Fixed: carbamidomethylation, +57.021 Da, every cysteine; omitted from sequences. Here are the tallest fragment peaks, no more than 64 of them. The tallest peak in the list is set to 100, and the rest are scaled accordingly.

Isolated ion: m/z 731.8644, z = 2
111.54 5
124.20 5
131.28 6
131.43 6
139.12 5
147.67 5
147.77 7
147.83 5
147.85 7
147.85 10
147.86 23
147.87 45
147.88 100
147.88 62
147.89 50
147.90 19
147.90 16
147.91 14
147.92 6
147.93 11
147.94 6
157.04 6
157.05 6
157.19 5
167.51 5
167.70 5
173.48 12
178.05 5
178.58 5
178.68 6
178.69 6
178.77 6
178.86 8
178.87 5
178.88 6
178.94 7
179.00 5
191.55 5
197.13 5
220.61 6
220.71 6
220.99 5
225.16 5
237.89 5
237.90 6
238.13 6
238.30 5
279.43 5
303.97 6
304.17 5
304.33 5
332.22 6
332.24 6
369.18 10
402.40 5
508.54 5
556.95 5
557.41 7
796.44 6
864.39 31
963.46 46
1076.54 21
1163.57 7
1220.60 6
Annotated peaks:
- 369.18: b4-H2O
- 864.39: y8
- 963.46: y9
- 1076.54: y10
- 1163.57: y11
- 1220.60: y12
Peptide call: ELGSIVMEAADATR (0.90)
Modified residues: none
Calculated monoisotopic mass: 1461.7133 Da
Mass error: +0.6 ppm
Bonds covered: 5 of 13
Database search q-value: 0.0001
From protein: Methylenetetrahydrofolate--tRNA-(uracil-5-)-methyltransferase TrmFO (trmFO, Q729K0)
Position in protein: 80-93
Taxon: Nitratidesulfovibrio vulgaris
Observed mass: 1461.714 Da

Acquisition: Taxon: Nitratidesulfovibrio vulgaris str. Hildenborough. Experimental condition: strain: Hildenborough DSM 644; material: whole cell pellet; treatment: no sulfamethoxazole; dose: 0 µM; medium: hydrogen, acetate, sulfate; time: day 31, late stationary phase; extract: tryptic digest of crude extract. The proteins had been digested by trypsin. Mass spectrometer Orbitrap Fusion, fragmentation HCD.